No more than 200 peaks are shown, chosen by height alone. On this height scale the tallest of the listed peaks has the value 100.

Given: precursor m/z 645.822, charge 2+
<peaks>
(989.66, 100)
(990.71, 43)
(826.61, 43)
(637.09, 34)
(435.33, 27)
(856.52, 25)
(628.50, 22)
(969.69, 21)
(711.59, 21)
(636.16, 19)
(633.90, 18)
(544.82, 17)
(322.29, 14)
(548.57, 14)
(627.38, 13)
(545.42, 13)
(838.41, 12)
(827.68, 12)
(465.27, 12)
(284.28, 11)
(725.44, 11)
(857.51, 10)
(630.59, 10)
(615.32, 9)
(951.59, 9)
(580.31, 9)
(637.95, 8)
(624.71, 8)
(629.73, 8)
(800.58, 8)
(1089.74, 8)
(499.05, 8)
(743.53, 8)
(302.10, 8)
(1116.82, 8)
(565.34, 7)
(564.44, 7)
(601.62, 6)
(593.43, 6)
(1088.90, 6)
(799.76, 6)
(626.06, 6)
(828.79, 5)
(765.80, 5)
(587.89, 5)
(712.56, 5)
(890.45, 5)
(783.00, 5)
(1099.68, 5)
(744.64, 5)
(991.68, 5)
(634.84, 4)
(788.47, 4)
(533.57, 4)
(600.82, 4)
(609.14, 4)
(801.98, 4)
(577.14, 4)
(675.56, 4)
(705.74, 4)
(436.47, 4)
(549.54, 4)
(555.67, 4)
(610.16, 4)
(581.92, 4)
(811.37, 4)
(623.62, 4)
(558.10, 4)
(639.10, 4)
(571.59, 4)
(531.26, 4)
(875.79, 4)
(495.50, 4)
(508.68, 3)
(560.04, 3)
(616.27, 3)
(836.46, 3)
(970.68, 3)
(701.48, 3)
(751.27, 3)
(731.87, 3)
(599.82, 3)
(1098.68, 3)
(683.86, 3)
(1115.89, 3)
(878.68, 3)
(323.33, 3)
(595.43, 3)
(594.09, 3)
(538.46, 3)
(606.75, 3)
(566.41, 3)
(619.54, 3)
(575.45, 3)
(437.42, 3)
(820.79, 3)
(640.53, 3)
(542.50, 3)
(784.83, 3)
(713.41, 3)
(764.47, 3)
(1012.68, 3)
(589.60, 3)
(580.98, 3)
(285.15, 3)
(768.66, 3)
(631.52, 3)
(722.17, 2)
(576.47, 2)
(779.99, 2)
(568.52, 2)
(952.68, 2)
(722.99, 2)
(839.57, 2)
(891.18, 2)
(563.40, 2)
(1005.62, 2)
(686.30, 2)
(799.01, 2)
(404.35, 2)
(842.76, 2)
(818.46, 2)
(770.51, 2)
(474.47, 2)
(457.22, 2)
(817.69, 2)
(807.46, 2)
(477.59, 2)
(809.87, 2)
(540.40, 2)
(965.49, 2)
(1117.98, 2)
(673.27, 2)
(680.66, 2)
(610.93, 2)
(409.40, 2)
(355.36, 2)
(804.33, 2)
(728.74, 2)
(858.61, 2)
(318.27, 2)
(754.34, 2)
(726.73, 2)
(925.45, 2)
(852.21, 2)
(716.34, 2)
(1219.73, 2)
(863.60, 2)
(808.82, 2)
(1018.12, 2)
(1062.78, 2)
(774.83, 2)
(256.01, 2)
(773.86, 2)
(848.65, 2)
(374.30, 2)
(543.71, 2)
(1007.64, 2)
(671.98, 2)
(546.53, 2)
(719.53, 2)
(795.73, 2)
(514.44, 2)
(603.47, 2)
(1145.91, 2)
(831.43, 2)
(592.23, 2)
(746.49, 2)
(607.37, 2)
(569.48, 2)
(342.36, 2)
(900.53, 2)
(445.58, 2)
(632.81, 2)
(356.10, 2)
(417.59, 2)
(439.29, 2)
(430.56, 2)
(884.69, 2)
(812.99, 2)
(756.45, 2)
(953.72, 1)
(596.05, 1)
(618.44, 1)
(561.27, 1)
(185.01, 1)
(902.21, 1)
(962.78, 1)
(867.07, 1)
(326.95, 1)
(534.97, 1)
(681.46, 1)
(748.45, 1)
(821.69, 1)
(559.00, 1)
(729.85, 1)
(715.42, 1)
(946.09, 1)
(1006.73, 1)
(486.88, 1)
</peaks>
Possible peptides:
#1 DSVYDYIIFR (very high, 99%)
Modified residues: none
Molecular formula: C61H87N13O18
Calculated monoisotopic mass: 1289.6292 Da
Share of listed intensity explained: 44%
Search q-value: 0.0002
Observed mass: 1289.629 Da
Marked peaks: y2 (322.29), y3 (435.33), y4 (548.57), y5 (711.59), y6 (826.61), y7 (989.66), y8(2+) (544.82), b4 (465.27), b5 (580.31), b7 (856.52), b8 (969.69), b3-H2O (284.28), b6-H2O (725.44), b7-H2O (838.41), b8-H2O (951.59), b9-H2O (1098.68), prec-H2O(2+) (637.09), y3 iso1 (436.47), y4 iso1 (549.54), y5 iso1 (712.56), y6 iso1 (827.68), b7-H2O iso1 (839.57), b7 iso1 (857.51), b8-H2O iso1 (952.68), b8 iso1 (970.68), y7 iso1 (990.71)

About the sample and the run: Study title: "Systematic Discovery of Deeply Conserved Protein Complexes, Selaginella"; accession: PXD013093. Biological source: Selaginella moellendorffii. Conditions of this sample: run type: fraction series; material: green tissue; extract: native protein extract, size exclusion chromatography; fraction: SEC fraction 05. Proteolytic enzyme: trypsin. Measurements were performed with Orbitrap Fusion Lumos as the instrument. Low-resolution MS/MS; allow 0.5 m/z on fragment masses.